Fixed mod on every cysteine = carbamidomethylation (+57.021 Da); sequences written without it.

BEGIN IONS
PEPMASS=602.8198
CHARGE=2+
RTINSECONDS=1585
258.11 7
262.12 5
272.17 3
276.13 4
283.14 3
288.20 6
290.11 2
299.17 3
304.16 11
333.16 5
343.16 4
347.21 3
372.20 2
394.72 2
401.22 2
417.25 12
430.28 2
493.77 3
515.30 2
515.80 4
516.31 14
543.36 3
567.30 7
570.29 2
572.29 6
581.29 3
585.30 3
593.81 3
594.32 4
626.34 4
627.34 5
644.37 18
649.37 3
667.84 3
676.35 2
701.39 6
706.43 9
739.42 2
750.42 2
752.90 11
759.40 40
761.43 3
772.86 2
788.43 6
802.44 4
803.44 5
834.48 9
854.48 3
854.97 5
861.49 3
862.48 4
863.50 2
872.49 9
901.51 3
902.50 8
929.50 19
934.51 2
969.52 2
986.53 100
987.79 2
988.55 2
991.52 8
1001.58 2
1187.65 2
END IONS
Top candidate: AFGGLDQVIER
Certainty: 99%
Next best: nothing close
PTMs: none
Chemical formula: C53H85N15O17
Mass error: +0.2 ppm
Share of listed intensity explained: 60%
Protein match: ATP-dependent Clp protease ATP-binding subunit ClpX (clpX, Q9X5N1)
Protein positions: 251-261
Taxon: Myxococcus xanthus
Termini: one end was not made by the enzyme
Peak assignments:
m/z 986.53: y9
m/z 759.40: y6
m/z 929.50: y8
m/z 644.37: y5
m/z 516.31: y4
m/z 417.25: y3
m/z 304.16: y2
m/z 872.49: y7
m/z 567.30: y10++
m/z 333.16: b4
m/z 262.12: int(FGG)
m/z 627.34: y5-NH3
m/z 276.13: b3
m/z 343.16: int(DQV)
m/z 594.32: precursor-H2O++ iso1
m/z 493.77: y9++
m/z 593.81: precursor-H2O++

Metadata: The material is from Myxococcus xanthus DK 1622. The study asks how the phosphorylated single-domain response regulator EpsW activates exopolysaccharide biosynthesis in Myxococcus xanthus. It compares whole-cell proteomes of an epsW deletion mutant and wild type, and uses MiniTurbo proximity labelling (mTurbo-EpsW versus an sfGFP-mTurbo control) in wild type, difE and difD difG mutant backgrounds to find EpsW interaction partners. Sample details: strain: DK1622 background; material: cells. The digestion used trypsin. Fragmentation: HCD; instrument: Orbitrap Exploris 480.